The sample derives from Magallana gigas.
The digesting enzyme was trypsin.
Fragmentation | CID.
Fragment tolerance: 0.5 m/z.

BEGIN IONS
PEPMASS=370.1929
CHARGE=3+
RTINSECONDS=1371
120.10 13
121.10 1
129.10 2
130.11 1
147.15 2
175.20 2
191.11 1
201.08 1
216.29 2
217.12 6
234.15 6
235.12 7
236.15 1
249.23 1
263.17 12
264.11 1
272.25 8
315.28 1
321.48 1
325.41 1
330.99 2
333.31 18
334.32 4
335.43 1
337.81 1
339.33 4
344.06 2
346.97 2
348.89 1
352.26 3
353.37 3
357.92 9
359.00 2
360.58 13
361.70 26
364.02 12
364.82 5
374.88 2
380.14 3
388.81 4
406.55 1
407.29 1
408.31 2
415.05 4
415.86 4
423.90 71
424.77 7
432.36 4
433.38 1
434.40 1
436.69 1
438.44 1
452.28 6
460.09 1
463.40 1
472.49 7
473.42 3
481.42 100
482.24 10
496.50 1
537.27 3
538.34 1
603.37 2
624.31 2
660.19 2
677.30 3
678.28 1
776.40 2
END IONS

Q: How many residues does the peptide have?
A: The peptide is 10 residues long.

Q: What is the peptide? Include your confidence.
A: FDDKGNVVSK (0.99)

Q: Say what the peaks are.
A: {"234.15": "y2", "333.31": "y3", "432.36": "y4", "603.37": "y6", "423.90": "y8 2+", "481.42": "y9 2+", "263.17": "b2", "677.30": "b6", "339.33": "b6 2+", "776.40": "b7", "388.81": "b7 2+", "235.12": "a2", "120.10": "immonium F", "433.38": "y4 13C", "678.28": "b6 13C"}

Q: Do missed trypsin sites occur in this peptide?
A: missed=1; after K4.

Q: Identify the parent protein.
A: Dihydrolipoamide acetyltransferase component of pyruvate dehydrogenase complex (A0A8W8IKB9), residues 439 to 448 (not unique: other genes encoding it, 4).

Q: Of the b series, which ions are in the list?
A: b2, b6 and b7.